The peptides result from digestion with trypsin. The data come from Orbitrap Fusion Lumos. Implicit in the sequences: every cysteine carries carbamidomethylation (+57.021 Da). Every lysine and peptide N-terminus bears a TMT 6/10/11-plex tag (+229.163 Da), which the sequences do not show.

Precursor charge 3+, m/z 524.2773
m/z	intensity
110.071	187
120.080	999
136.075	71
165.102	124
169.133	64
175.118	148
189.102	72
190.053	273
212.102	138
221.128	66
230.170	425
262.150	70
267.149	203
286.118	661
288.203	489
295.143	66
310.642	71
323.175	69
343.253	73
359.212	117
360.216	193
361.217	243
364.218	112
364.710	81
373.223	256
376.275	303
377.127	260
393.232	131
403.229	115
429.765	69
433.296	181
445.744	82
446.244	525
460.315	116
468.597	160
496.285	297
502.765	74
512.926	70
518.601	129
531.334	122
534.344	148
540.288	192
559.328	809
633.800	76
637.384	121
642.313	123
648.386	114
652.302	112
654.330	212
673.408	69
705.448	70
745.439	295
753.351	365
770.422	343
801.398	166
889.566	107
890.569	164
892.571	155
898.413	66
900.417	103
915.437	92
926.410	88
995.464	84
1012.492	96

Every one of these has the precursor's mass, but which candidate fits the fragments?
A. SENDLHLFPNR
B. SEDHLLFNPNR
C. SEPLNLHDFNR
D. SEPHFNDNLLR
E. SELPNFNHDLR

Option E, SELPNFNHDLR. How many b and y ions match? 3 for A, 2 for B, 5 for C, 4 for D and 12 for E.

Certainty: confident, 99%
Fragment annotation:
immonium H: 110.071
immonium F: 120.080
y1+: 175.118
internal PN: 212.102
tag ion: 230.170
y2+: 288.203
y3+: 403.229
b2+: 446.244
p-NH3+++: 518.601
a3+: 531.334
y4+: 540.288
b3+: 559.328
b9-NH3++: 633.800
b9++: 642.313
y5+: 654.330
b5+: 770.422
y6+: 801.398
y7-NH3+: 898.413
y7+: 915.437
y8-NH3+: 995.464
y8+: 1012.492